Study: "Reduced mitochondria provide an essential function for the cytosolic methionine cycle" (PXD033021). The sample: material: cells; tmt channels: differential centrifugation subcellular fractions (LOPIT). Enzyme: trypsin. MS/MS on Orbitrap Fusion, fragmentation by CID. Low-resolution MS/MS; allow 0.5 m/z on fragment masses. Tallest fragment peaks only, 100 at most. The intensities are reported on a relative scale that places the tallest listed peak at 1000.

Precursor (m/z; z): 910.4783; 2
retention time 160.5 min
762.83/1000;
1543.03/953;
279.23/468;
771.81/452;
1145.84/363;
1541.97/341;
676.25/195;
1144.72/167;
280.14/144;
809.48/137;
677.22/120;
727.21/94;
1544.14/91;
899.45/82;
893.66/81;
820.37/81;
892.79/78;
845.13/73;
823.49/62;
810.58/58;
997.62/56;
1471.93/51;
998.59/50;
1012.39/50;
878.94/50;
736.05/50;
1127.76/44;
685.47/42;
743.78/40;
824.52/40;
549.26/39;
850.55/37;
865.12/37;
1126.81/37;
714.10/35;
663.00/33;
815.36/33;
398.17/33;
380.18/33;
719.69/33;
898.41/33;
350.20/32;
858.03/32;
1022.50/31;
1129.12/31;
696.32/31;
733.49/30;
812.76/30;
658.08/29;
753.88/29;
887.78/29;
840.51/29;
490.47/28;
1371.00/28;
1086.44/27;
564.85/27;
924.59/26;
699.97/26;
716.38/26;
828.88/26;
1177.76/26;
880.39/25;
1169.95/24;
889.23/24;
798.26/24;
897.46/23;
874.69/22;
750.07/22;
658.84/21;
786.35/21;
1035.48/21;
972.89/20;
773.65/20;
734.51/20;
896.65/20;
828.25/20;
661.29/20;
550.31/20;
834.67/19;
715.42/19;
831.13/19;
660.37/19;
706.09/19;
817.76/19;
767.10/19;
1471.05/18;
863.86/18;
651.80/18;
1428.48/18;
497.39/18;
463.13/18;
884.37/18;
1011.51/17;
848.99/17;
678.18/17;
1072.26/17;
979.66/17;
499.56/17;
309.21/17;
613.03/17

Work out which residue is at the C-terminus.
Residue: tyrosine (Y).

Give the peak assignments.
{"y2 +PY": 279.23, "y3 +A": 350.20, "y6 +PQT": 676.25, "y7 +F": 823.49, "y8 +T": 924.59, "b3 +(tmt)-GYV": 549.26, "b5 +FL": 809.48, "b6 +S": 896.65, "b7 +T": 997.62, "b8 +F": 1144.72, "b12": 1541.97, "b7-18": 979.66, "b5 M+1": 810.58, "y7 M+1": 824.52}

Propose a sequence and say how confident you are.
(tmt)-GYVFLSTFPQTAPY 99%

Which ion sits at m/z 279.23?
At m/z 279.23 the ion is y2, which denotes the last 2 residues (PY), charge 1+.

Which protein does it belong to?
Reticulon domain-containing protein (PAPYR_5710, A0ABQ8UGZ4), residues 183 to 196.

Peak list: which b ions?
b3, b5, b6, b7, b8 and b12.